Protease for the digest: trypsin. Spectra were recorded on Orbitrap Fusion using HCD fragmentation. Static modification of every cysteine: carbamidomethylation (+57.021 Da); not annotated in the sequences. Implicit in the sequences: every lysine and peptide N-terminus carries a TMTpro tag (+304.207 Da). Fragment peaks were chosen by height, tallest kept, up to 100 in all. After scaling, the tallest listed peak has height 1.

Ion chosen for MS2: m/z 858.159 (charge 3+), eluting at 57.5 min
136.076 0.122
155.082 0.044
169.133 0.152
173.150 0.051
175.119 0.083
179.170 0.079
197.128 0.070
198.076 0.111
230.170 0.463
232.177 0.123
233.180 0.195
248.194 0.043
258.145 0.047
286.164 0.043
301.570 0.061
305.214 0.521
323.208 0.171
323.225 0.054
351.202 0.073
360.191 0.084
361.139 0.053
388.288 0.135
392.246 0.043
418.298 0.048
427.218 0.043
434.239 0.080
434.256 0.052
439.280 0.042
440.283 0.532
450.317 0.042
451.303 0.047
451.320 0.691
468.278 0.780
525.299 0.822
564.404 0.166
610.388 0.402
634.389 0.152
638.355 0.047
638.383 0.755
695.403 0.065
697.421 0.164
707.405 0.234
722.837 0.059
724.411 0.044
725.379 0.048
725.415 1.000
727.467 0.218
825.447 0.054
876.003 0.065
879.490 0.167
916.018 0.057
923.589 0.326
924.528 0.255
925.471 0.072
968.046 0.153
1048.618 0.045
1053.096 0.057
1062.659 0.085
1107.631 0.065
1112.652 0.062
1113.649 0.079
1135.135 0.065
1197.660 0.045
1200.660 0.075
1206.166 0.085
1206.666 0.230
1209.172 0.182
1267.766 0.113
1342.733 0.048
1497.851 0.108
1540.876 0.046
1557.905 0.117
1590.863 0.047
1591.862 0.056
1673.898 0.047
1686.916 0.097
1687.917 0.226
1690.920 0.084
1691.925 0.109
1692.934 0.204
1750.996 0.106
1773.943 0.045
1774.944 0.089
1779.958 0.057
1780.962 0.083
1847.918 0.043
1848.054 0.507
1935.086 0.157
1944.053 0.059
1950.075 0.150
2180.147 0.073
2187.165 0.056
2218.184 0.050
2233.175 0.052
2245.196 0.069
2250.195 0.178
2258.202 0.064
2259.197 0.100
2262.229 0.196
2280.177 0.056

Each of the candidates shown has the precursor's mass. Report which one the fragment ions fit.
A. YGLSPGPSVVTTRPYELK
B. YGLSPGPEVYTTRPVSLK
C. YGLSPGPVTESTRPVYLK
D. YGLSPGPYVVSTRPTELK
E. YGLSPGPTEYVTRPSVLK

C, i.e. YGLSPGPVTESTRPVYLK. Totals of matched b and y ions: 14 for A, 14 for B, 20 for C, 14 for D and 14 for E.

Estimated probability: 99%
Ions assigned: 725.415: b4 | 525.299: b2 | 468.278: b1 | 638.383: b3 | 451.320: y1 | 440.283: a1 | 305.214: intact tag | 1848.054: y14 | 610.388: a3 | 923.589: y5 | 924.528: y14 2+ | 707.405: b4-H2O | 727.467: y3 | 879.490: b6 | 564.404: y2 | 697.421: a4 | 1935.086: y15 | 968.046: y15 2+ | 169.133: internal PV-CO | 634.389: y8 2+ | 136.076: immonium Y | 1267.766: y8 | 1497.851: y10 | 1750.996: y13 | 1062.659: y6-NH3 | 360.191: internal PVY | 351.202: internal PGPV | 197.128: internal PV | 876.003: y13 2+ | 916.018: y14-NH3 2+ | 1053.096: y17 2+ | 825.447: b13 2+ | 258.145: internal GLS | 155.082: internal PG | 427.218: internal PVTE